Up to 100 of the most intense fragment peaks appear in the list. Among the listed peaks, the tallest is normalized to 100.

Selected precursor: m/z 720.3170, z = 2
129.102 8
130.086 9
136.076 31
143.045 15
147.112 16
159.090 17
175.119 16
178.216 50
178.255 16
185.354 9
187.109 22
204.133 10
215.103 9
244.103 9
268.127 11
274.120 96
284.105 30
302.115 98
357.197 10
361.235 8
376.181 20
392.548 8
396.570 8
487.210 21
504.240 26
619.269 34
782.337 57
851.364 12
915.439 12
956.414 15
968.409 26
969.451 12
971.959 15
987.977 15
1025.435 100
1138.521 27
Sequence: DWLGWYDQGDGK
How sure: very strong
PTMs: none
Molecular formula: C66H86N16O21
Calculated mass: 1438.6153 Da
Mass error: +2.8 ppm
Explained intensity: 72%
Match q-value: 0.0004
From protein: Uncharacterized protein (I4F81_005190, A0ACC3BXJ3)
Residues: 401-412
Stretches of unproven order: D1-W2, G9-D10
Peak identities: 1025.44 -> y9; 302.12 -> b2; 274.12 -> a2; 782.34 -> y7; 619.27 -> y6; 136.08 -> imm. Y; 284.11 -> b2-H2O; 1138.52 -> y10; 504.24 -> y5; 968.41 -> y8; 187.11 -> y2-NH3; 487.21 -> y5-NH3; 376.18 -> y4; 159.09 -> imm. W; 147.11 -> y1; 204.13 -> y2; 130.09 -> y1-NH3; 129.10 -> y1-H2O

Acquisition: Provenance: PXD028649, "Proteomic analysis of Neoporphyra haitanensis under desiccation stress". The sample was obtained from Pyropia haitanensis. Freeze-dried thalli lysed in SDT buffer, acetone-precipitated, trypsin-digested, desalted; peptides fractionated and analysed by nano-LC (Easy-nLC 1200, PepMap C18) MS/MS on an Orbitrap Fusion Lumos; label-free quantification. Sample details: material: thalli; treatment: hydrated (control). The proteins had been digested by trypsin. Recorded with HCD fragmentation (instrument: Orbitrap Fusion Lumos).